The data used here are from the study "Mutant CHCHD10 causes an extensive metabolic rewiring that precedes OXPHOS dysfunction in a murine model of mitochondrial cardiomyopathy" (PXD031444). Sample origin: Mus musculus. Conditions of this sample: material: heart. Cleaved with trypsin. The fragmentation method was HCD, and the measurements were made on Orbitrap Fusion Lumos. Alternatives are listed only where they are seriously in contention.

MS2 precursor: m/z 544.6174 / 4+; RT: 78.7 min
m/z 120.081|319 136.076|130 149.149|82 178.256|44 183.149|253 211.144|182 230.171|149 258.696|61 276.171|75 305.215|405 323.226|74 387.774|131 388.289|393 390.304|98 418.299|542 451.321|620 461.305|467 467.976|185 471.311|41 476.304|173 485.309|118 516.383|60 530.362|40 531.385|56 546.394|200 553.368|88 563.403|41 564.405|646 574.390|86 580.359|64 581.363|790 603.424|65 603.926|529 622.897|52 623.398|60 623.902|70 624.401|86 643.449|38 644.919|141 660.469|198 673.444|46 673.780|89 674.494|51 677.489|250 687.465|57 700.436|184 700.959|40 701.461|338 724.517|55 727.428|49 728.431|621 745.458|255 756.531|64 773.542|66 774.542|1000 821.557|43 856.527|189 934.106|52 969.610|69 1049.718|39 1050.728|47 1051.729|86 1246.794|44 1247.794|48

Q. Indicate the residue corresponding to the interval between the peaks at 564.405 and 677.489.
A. The separation is 113.084, consistent with leucine or isoleucine (L/I) at residue mass 113.084.

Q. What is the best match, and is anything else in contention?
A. LYFK(+304.21)IK(+304.21)PLLK(+304.21) (secure)

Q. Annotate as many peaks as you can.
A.
ion	m/z
y1	451.32
y2	564.41
y3	677.49
y4	774.54
y4 2+	387.77
y5 2+	603.93
y6 2+	660.47
b4	856.53
b5	969.61
b5 2+	485.31
b6 2+	701.46
b6 3+	467.98
y2-H2O	546.39
y4-H2O	756.53
b5-H2O 2+	476.30
internal PL-CO	183.15
internal PL	211.14
internal K(+304.21)P	530.36
internal IK(+304.21)P	643.45
imm F	120.08
imm Y	136.08
whole tag	305.22

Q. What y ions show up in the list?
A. y1, y2, y3, y4, y5 and y6.